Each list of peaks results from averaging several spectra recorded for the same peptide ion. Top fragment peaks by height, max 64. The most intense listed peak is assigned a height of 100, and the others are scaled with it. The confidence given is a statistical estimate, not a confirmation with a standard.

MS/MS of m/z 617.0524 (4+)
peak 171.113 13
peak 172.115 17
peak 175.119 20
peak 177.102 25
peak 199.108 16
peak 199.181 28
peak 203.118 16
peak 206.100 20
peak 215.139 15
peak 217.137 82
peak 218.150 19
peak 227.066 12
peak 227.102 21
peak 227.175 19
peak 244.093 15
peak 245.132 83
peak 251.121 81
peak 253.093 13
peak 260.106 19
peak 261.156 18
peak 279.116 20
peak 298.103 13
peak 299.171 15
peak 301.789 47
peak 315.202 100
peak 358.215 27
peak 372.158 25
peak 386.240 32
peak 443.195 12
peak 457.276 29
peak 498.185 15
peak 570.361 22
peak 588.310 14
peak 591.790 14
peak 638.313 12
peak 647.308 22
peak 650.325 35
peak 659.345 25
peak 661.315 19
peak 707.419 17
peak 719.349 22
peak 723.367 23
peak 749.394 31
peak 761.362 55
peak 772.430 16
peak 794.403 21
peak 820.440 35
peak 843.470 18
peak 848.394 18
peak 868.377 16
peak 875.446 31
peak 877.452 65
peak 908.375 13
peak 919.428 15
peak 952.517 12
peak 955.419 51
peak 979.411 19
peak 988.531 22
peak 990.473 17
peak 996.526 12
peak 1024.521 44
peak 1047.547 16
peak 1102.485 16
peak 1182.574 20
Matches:
#1 GLQVHDVAGFMQDDSGTHLAAPAK, 99%
Modifications: none | Intensity explained: 30% | Cleavages seen: 14 of 23 | Residues the ladder does not order: G1-L2, V4-D6, A8-G9, M11-Q12, S15-T17, A23-K24
Peaks accounted for:
| m/z | ion |
|---|---|
| 171.11 | b2+ |
| 218.15 | y2+ |
| 299.17 | b3+ |
| 315.20 | y3+ |
| 386.24 | y4+ |
| 457.28 | y5+ |
| 570.36 | y6+ |
| 591.79 | y12++ |
| 647.31 | y13-NH3++ |
| 650.33 | b6+ |
| 707.42 | y7+ |
| 749.39 | b7+ |
| 877.45 | b9+ |
| 952.52 | y10+ |
| 996.53 | a10+ |
| 1024.52 | b10+ |
| 1182.57 | y12+ |

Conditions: The sample derives from Escherichia coli. Frag. method: HCD.